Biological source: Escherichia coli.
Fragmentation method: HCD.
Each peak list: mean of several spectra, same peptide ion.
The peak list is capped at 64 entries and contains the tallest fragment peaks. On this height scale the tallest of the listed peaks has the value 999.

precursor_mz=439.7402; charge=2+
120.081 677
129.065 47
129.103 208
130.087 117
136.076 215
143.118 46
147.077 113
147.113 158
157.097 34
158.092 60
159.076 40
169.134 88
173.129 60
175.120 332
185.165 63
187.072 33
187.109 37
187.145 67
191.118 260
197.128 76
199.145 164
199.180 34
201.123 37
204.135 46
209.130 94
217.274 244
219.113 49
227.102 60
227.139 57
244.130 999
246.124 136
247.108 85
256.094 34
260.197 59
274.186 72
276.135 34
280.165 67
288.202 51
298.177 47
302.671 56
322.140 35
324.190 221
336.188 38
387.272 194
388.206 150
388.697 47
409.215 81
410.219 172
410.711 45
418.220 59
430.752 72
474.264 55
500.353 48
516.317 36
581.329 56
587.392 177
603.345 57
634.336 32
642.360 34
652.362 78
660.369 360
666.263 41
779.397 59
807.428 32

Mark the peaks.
{"175.120": "y1", "288.202": "y2", "387.272": "y3", "516.317": "y4", "603.345": "y5", "660.369": "y6", "807.428": "y7", "219.113": "b2", "276.135": "b3", "158.092": "y1-NH3", "642.360": "y6-H2O", "191.118": "a2", "120.081": "imm(F)"}

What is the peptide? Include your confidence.
AFGSEVLR
ID confidence: near certain

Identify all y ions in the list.
y1, y2, y3, y4, y5, y6 and y7.

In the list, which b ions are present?
b2 and b3.